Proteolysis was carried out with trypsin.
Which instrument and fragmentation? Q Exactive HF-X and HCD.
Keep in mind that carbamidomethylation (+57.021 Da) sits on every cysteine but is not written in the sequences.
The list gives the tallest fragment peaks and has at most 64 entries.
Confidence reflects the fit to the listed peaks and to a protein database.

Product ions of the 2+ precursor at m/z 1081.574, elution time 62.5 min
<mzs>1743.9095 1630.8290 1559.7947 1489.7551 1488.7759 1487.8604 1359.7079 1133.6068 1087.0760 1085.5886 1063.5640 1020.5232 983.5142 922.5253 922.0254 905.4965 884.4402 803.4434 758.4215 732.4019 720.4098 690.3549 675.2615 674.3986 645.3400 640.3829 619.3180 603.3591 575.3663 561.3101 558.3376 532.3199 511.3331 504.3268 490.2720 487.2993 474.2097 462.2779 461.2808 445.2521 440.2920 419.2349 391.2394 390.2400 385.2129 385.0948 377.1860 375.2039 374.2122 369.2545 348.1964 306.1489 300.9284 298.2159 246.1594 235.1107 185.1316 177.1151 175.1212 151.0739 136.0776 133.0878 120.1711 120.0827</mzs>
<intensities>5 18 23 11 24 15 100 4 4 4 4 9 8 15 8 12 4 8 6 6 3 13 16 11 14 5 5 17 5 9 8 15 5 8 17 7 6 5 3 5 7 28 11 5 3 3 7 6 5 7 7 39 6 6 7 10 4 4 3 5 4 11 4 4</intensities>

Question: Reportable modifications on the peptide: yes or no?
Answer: None to report.

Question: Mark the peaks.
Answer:
  175.12 y1 +R
  246.16 y2 +A
  375.20 y3 +E
  645.34 y6 +GNV
  758.42 y7 +I
  905.50 y8 +F
  1020.52 y9 +D
  1133.61 y10 +I
  1359.71 y12 +PE
  1559.79 y14 +AE
  1630.83 y15 +A
  1743.91 y16 +L
  235.11 b2 +AY
  306.15 b3 +A
  419.23 b4 +L
  532.32 b5 +L
  603.36 b6 +A
  674.40 b7 +A
  803.44 b8 +E
  391.24 a4
  504.33 a5
  575.37 a6
  185.13 internal AL
  298.22 internal ALL
  348.20 internal YAL
  369.25 internal ALLA
  385.21 internal LAAE
  461.28 internal YALL
  120.08 Imm-F
  136.08 Imm-Y

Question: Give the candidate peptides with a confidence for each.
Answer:
#1 AYALLAAEPEIDFIGNVEAR 0.99

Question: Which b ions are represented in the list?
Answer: b2, b3, b4, b5, b6, b7 and b8.